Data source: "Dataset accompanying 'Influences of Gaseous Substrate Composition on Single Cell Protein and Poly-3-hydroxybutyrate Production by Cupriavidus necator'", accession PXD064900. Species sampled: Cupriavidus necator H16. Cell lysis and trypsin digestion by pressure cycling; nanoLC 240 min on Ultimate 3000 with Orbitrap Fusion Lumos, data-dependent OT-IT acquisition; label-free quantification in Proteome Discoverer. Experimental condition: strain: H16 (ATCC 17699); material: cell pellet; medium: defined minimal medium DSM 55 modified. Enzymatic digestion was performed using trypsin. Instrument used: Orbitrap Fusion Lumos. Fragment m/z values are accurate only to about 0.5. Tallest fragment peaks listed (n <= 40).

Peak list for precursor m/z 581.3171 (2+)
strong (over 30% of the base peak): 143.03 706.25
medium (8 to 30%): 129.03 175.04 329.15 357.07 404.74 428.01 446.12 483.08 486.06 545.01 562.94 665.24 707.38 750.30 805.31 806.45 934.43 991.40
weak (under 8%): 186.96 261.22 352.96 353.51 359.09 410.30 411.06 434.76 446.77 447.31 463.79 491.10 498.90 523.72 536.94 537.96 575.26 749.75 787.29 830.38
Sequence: GLGEVPYSALR [high, 99%]
Elemental formula: C52H84N14O16
Mass error: +0.6 ppm
Share of listed intensity explained: 58%
Cleavages seen: 7 of 10
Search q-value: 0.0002
Annotation:
y1	175.04
y3	359.09
y4	446.12
y6	706.25
y6++	353.51
y7	805.31
y8	934.43
y9	991.40
b4	357.07
y7-H2O	787.29
a2	143.03
a4	329.15
y6 M+1	707.38
y7 M+1	806.45